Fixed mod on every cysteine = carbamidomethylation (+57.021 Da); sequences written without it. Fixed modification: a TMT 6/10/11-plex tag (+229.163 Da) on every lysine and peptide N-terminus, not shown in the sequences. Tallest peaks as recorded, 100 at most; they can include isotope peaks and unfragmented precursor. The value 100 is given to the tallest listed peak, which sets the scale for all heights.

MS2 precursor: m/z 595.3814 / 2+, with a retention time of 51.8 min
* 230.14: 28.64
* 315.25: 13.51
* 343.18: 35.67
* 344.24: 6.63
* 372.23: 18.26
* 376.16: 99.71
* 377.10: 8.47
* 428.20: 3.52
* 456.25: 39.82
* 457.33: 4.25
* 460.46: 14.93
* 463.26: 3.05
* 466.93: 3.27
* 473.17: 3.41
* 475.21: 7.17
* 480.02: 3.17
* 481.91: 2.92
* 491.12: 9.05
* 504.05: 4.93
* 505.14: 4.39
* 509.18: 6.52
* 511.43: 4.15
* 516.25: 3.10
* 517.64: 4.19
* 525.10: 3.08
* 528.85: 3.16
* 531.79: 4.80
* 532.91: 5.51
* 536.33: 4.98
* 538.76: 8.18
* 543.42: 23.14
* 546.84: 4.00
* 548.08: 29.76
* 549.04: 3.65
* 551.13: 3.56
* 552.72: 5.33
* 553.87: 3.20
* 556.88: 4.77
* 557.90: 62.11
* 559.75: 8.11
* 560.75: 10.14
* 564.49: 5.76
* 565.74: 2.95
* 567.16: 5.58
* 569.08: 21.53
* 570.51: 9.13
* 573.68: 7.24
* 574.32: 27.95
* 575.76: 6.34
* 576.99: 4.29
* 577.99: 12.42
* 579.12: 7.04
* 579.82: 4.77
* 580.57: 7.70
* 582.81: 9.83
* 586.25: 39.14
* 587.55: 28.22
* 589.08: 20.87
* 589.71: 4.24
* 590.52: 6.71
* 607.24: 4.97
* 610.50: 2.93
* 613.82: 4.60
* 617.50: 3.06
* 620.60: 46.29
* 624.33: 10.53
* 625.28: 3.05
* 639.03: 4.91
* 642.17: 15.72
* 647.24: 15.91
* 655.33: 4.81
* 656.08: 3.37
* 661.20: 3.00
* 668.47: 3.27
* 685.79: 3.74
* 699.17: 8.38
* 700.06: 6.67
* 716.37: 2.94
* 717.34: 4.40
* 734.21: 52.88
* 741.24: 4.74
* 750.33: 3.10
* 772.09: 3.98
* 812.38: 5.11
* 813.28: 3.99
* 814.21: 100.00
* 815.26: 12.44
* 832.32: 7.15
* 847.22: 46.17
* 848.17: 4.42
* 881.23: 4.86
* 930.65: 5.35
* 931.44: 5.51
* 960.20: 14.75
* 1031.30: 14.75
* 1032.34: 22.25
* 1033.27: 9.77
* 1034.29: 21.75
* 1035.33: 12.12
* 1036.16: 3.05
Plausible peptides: {"LISVGDK": "strong", "LLSVGDK": "very weak"}
The sequence fits with Ile and with Leu.
Modifications: only the fixed ones | Chemical formula: C48[13C]8H98N10[15N]2O15 | Monoisotopic mass: 1188.7484 Da | Error: -0.1 ppm | Bond coverage: 6 of 6 | Order not fixed by the main ion series: none
Peak identities for the first candidate: {"376.16": "y1", "491.12": "y2", "548.08": "y3", "647.24": "y4", "734.21": "y5", "847.22": "y6", "343.18": "b1", "456.25": "b2", "543.42": "b3", "642.17": "b4", "699.17": "b5", "814.21": "b6", "473.17": "y2-H2O", "525.10": "b3-H2O", "624.33": "b4-H2O", "428.20": "a2", "315.25": "a1 or y4-H2O++", "586.25": "precursor-H2O++", "377.10": "y1 isotope", "457.33": "b2 isotope", "549.04": "y3 isotope", "625.28": "b4-H2O isotope", "815.26": "b6 isotope", "848.17": "y6 isotope"}

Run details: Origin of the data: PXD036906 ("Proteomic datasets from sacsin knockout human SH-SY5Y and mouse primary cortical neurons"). Sample organism: Mus musculus. Cleavage enzyme: trypsin. How were the ions fragmented? By CID. Fragment m/z values are accurate only to about 0.5.